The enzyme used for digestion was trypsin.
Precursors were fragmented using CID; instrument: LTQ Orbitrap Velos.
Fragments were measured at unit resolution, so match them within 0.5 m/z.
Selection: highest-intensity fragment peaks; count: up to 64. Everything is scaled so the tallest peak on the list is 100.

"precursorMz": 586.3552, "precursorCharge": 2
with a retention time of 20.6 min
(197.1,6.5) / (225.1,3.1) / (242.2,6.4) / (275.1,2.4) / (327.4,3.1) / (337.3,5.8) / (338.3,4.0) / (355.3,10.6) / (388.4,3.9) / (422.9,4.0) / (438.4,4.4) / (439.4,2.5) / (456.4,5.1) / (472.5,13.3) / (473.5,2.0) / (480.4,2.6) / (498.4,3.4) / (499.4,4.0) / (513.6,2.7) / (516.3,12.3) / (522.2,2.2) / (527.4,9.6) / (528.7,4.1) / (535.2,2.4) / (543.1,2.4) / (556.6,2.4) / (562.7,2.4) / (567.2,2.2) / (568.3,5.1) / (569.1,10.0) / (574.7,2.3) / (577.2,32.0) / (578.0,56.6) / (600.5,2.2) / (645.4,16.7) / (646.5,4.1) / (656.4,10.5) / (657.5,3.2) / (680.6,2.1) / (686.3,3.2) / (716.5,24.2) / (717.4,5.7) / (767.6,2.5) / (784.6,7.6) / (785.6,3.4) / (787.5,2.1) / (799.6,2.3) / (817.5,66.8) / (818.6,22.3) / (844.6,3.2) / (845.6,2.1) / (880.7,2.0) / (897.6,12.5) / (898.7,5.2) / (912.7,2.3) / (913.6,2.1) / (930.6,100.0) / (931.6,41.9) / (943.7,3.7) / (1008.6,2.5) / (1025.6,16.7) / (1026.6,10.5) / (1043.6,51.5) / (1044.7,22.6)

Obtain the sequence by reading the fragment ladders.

The precursor has m/z 586.3552 and charge 2+, which gives a neutral mass of 1170.696 Da.

We read the y series from the C-terminus, starting from water plus a proton (19.018):
y2 275.1: +256.1 = a mass that would fit K/Q + K/Q
y3 388.4: +113.3 = L/I
y4 516.3: +127.9 = K/Q
y5 645.4: +129.1 = E
y6 716.5: +71.1 = A
y7 817.5: +101.0 = T
y8 930.6: +113.1 = L/I
y9 1043.6: +113.0 = L/I
Between the last y ion and the whole peptide (MH+): 128.1 = K/Q

From the N-terminus, the b series, with one proton (1.007) as its origin:
b2 242.2: +241.2 = perhaps K/Q + L/I (order unknown)
b3 355.3: +113.1 = L/I
b4 456.4: +101.1 = T
b5 527.4: +71.0 = A
b6 656.4: +129.0 = E
b7 784.6: +128.2 = K/Q
b8 897.6: +113.0 = L/I
b9 1025.6: +128.0 = K/Q
(MH+ - H2O) less the final b ion: 128.1 = K/Q

KIITAEQLQK, calculated mass 1170.697 Da, is the peptide that was matched. Caveat: nothing in these steps tells L from I or K from Q.

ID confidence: firm
What each peak is:
275.1: y2
388.4: y3
516.3: y4
645.4: y5
716.5: y6
817.5: y7
930.6: y8
1043.6: y9
242.2: b2
355.3: b3
456.4: b4
527.4: b5
656.4: b6
784.6: b7
897.6: b8
1025.6: b9
498.4: y4-H2O
912.7: y8-H2O
225.1: b2-NH3
337.3: b3-H2O
438.4: b4-H2O
1008.6: b9-NH3
327.4: a3
577.2: p-H2O 2+
646.5: y5 isotope
657.5: b6 isotope
717.4: y6 isotope
785.6: b7 isotope
818.6: y7 isotope
898.7: b8 isotope
931.6: y8 isotope
1044.7: y9 isotope